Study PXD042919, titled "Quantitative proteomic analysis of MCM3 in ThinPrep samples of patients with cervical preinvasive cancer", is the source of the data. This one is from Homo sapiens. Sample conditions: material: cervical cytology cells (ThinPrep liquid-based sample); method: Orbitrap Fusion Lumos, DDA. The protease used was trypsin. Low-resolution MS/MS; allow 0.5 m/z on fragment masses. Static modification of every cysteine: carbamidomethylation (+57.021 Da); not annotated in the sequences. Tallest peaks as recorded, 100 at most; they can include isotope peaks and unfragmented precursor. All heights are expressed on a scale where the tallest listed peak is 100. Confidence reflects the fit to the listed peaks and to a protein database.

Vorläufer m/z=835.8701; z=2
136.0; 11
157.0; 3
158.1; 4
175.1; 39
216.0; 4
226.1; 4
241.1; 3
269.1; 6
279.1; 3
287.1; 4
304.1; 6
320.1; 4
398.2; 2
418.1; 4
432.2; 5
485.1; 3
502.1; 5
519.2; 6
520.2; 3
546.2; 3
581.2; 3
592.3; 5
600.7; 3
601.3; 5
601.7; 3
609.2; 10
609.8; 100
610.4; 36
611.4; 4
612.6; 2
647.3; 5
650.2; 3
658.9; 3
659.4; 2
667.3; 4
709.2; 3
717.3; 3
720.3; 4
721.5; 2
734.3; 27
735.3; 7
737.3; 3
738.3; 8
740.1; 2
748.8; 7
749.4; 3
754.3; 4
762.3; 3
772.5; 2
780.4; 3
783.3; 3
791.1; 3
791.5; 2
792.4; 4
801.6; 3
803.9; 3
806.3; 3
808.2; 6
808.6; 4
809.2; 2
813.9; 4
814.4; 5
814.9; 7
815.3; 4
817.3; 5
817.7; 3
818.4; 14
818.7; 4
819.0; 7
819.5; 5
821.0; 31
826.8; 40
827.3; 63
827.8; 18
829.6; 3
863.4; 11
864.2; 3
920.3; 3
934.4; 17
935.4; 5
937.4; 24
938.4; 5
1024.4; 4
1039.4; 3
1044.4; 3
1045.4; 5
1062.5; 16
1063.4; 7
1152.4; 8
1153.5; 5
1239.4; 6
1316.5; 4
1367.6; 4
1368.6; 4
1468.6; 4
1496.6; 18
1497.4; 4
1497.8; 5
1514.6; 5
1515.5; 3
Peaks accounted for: y2 +ER (304.1) | y3 +Q (432.2) | y4 +S (519.2) | y5 +Q (647.3) | y6 +S (734.3) | y7 +E (863.4) | y8 +A (934.4) | y9 +Q (1062.5) | y10^2 +R (609.8) | y11^2 +D (667.3) | b5 (609.2) | b6 +Q (737.3) | b8 +AE (937.4) | b9 +S (1024.4) | b10 +Q (1152.4) | b11 +S (1239.4) | b12 +Q (1367.6) | y2-NH3 (287.1) | y6-NH3 (717.3) | y9-H2O (1044.4) | y9-NH3 (1045.4) | y11-NH3 (1316.5) | b3-H2O (320.1) | b5-NH3 (592.3) | b6-NH3 (720.3) | b8-NH3 (920.3) | a5 (581.2) | a6 (709.2) | a7 (780.4) | a13 (1468.6) | y1 or b2 (175.1) | y12 or b13 (1496.6) | precursor-H2O^2 (826.8) | imm Y (136.0) | y4 M+1 (520.2) | b6-NH3 M+1 (721.5) | y6 M+1 (735.3) | y7 M+1 (864.2) | y8 M+1 (935.4) | b8 M+1 (938.4) | y9 M+1 (1063.4) | b10 M+1 (1153.5) | b12 M+1 (1368.6)
Plausible peptides: {"SSYDRQAESQSQER": 0.99}
Modifications: none
Chemical formula: C65H103N23O29
Matched intensity: 56%
Bond coverage: 10 of 13
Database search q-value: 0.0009
Source protein: Cornulin (CRNN, Q9UBG3)
Taxon: Homo sapiens
Observed mass: 1669.726 Da
Peptide ends: one end was not made by the enzyme
Residues whose order the peaks leave open: S1-Y3, E13-R14